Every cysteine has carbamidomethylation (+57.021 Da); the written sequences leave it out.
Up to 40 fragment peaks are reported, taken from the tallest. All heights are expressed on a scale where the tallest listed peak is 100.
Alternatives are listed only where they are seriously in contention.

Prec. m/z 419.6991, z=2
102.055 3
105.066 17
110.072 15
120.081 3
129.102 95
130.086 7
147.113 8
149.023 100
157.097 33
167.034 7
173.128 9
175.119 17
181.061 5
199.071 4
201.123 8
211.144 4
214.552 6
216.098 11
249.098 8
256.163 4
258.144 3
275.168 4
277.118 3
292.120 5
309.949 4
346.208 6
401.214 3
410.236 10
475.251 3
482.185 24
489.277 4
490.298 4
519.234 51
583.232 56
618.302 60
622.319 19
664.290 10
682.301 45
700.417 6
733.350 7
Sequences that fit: {"GVVTCM(ox)R": "95%"}
Chemical formula: C32H59N11O11S2; Monoisotopic mass: 837.3837 Da; Precursor error: -0.1 ppm; Explained intensity: 59%; Backbone bonds with an ion: 4 of 6; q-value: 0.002; Protein match: Exosome complex component RRP42 (EXOSC7, Q15024); Residues: 234-240
Ion assignments: 129.102 -> a2, 618.302 -> y5-CH4SO, 583.232 -> y4, 519.234 -> y4-CH4SO, 682.301 -> y5, 157.097 -> b2, 482.185 -> y3, 175.119 -> y1, 173.128 -> internal VT-CO, 201.123 -> internal VT, 292.120 -> y4++, 256.163 -> b3

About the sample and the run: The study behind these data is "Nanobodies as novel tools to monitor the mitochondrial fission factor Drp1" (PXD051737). The sample was obtained from Homo sapiens. Conditions of this sample: strain: U2OS; material: cell lysate pull-down (bound fraction); extract: nanotrap immunoprecipitation. The protein sample was treated with trypsin for digestion. MS used: Q Exactive HF. Where isotope peaks gave a fragment's charge, it was converted to its singly charged m/z.